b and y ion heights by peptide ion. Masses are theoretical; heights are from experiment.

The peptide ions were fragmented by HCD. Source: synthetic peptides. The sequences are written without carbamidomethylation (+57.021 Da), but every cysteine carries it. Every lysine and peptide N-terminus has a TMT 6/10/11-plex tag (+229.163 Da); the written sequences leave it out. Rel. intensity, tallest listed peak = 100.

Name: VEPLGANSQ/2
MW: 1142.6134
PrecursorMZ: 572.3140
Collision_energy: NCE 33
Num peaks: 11
147.076 65 y1
234.108 61 y2
329.239 24 b1
348.151 10 y3
458.281 92 b2
555.334 19 b3
668.418 86 b4
725.440 100 b5
796.477 100 b6
910.520 76 b7
997.552 27 b8

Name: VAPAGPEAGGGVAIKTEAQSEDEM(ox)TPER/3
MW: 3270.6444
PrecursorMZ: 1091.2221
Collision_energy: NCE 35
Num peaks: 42
175.119 20 y1
329.239 72 b1
400.276 100 b2
401.214 22 y3
497.328 4 b3
502.262 8 y4
568.366 20 b4
625.387 18 b5
649.297 6 y5
778.340 22 y6
851.482 13 b7
867.519 22 b15^2
893.367 5 y7
918.043 7 b16^2
922.520 8 b8
948.446 6 y14^2
979.541 5 b9
982.565 21 b17^2
1004.988 5 y15^2
1018.083 9 b18^2
1036.562 6 b10
1040.507 9 y16^2
1082.112 11 b19^2
1093.584 10 b11
1109.442 5 y9
1147.063 3 y19^2
1175.573 11 y20^2
1190.150 7 b21^2
1192.652 10 b12
1211.092 4 y21^2
1247.663 35 b22^2
1263.689 8 b13
1308.537 7 y11
1312.184 10 b23^2
1324.140 5 y23^2
1352.650 10 y24^2
1376.774 6 b14
1388.169 3 y25^2
1436.226 3 b25^2
1436.695 25 y26^2
1472.214 8 y27^2
1538.628 6 y13

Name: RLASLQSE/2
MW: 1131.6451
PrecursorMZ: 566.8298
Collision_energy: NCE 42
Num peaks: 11
148.060 61 y1
235.092 53 y2
329.216 50 b4^2
385.758 32 b5^2
386.271 43 b1
449.787 100 b6^2
493.303 10 b7^2
570.393 11 b3
657.424 46 b4
770.509 42 b5
898.567 19 b6

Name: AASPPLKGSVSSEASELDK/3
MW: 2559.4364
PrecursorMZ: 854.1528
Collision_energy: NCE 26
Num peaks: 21
301.207 18 b1
372.244 17 b2
376.276 100 y1
459.276 40 b3
491.303 10 y2
562.366 32 b7^2
604.387 17 y3
634.392 15 b9^2
727.443 27 b11^2
733.429 10 y4
820.461 22 y5
835.480 66 b13^2
870.998 23 b14^2
891.498 21 y6
914.514 17 b15^2
979.036 24 b16^2
1035.578 10 b17^2
1051.591 29 y16^2
1093.091 59 b18^2
1095.107 10 y17^2
1194.605 24 y9

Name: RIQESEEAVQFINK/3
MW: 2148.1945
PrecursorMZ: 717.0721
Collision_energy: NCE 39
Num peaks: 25
314.211 2 b3^2
376.276 32 y1
378.732 6 b4^2
386.271 5 b1
422.248 5 b5^2
486.769 27 b6^2
490.319 74 y2
499.355 1 b2
551.291 100 b7^2
586.809 78 b8^2
603.403 40 y3
627.414 1 b3
636.343 21 b9^2
700.373 19 b10^2
750.471 28 y4
756.457 4 b4
773.907 2 b11^2
843.489 2 b5
878.530 10 y5
972.531 6 b6
977.598 2 y6
1101.574 16 b7
1172.611 13 b8
1271.679 6 b9
1399.738 2 b10

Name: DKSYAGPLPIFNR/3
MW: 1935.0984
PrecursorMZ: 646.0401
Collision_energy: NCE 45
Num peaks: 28
175.119 51 y1
289.162 7 y2
345.197 34 b1
351.731 5 b2^2
395.247 22 b3^2
436.230 12 y3
476.779 31 b4^2
512.297 27 b5^2
540.808 100 b6^2
549.314 9 y4
589.335 26 b7^2
645.877 27 b8^2
646.367 95 y5
694.403 1 b9^2
702.455 3 b2
759.451 6 y6
789.487 5 b3
796.462 6 y12^2
856.504 9 y7
881.501 2 b12^2
913.525 18 y8
952.550 7 b4
984.562 13 y9
1023.588 7 b5
1080.609 14 b6
1147.626 6 y10
1234.658 6 y11
1290.746 2 b8

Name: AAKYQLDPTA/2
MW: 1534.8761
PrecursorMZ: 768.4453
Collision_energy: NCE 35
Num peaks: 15
191.103 2 y2
288.155 8 y3
301.207 3 b1
372.244 2 b2
403.182 1 y4
510.816 18 b5^2
567.358 8 b6^2
624.871 100 b7^2
673.398 2 b8^2
723.922 2 b9^2
729.502 2 b3
892.566 1 b4
1020.624 4 b5
1133.708 1 b6
1248.735 4 b7

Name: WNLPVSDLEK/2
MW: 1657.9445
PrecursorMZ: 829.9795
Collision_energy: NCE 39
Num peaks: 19
376.276 53 y1
416.250 44 b1
505.318 18 y2
508.795 2 y7^2
530.292 100 b2
618.402 37 y3
643.377 45 b3
733.429 7 y4
740.429 3 b4
820.461 16 y5
839.498 6 b5
919.530 4 y6
926.530 2 b6
1016.583 42 y7
1041.557 10 b7
1129.667 6 y8
1154.641 2 b8
1243.710 5 y9
1283.683 2 b9

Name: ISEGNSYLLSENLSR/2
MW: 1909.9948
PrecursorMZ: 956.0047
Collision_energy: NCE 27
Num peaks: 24
175.119 30 y1
262.151 9 y2
343.254 100 b1
375.235 6 y3
430.286 24 b2
489.278 46 y4
547.796 3 y9^2
559.329 46 b3
616.350 10 b4
618.321 7 y5
705.353 26 y6
730.393 14 b5
817.425 13 b6
818.437 18 y7
931.521 15 y8
980.489 20 b7
1093.573 22 b8
1094.584 12 y9
1206.657 21 b9
1352.680 20 y12
1422.731 12 b11
1481.723 6 y13
1536.774 2 b12
1568.755 32 y14

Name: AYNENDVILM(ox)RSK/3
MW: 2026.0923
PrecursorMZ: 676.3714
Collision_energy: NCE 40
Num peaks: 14
301.207 45 b1
310.208 9 y3^2
376.276 28 y1
463.308 32 y2
464.271 21 b2
546.344 4 y7^2
578.314 20 b3
619.409 3 y3
707.356 22 b4
821.399 8 b5
936.426 100 b6
1035.495 31 b7
1148.578 16 b8
1261.663 4 b9

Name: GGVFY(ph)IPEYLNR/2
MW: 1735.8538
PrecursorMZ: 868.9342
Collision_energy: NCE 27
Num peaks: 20
175.119 41 y1
287.192 17 b1
289.162 24 y2
344.213 15 b2
402.246 24 y3
443.282 45 b3
565.309 100 y4
590.350 23 b4
694.352 4 y5
791.405 52 y6
833.380 27 b5
904.489 10 y7
946.464 64 b6
1147.518 6 y8
1172.559 41 b8
1294.587 14 y9
1335.622 10 b9
1448.706 4 b10
1450.677 5 y11
1562.749 6 b11

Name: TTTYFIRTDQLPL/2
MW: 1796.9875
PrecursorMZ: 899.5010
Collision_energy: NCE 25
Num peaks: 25
229.155 42 y2
331.218 10 b1
342.239 3 y3
432.266 5 b2
470.297 3 y4
533.313 6 b3
556.819 3 b7^2
607.343 3 b8^2
664.856 100 b9^2
696.377 6 b4
728.885 22 b10^2
785.427 98 b11^2
833.954 13 b12^2
842.473 6 y7
843.445 21 b5
955.557 3 y8
956.529 7 b6
1102.625 4 y9
1112.630 1 b7
1265.689 4 y10
1328.705 5 b9
1366.737 3 y11
1456.763 3 b10
1467.784 6 y12
1569.847 10 b11